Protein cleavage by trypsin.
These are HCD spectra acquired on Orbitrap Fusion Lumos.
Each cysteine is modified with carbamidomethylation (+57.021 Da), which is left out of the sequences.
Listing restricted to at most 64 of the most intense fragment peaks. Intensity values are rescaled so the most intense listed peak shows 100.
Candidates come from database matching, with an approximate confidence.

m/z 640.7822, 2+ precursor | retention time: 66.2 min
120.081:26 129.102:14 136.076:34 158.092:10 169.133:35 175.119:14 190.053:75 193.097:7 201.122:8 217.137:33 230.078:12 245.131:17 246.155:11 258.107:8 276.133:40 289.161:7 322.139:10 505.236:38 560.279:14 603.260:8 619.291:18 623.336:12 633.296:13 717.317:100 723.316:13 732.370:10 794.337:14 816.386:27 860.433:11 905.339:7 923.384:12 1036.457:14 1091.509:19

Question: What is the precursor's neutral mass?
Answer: The calculation (m/z − 1.00728) × 2 returns 1279.550 Da.

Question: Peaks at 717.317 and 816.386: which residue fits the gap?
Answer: Difference 99.069, in line with valine (V) (residue mass 99.068).

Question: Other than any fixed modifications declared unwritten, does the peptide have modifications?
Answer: Yes, as follows: acetylation on the N-terminus and oxidation on M1.

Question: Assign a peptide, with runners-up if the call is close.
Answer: (+42.01)-M(+15.99)FQVPDSEGGR
Assignment confidence: 0.99

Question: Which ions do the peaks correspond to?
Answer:
175.119 y(1)
289.161 y(3)
505.236 y(5)
717.317 y(7)
816.386 y(8)
1091.509 y(10)
190.053 b(1)
158.092 y(1)-NH3
276.133 int. FQ
120.081 F immonium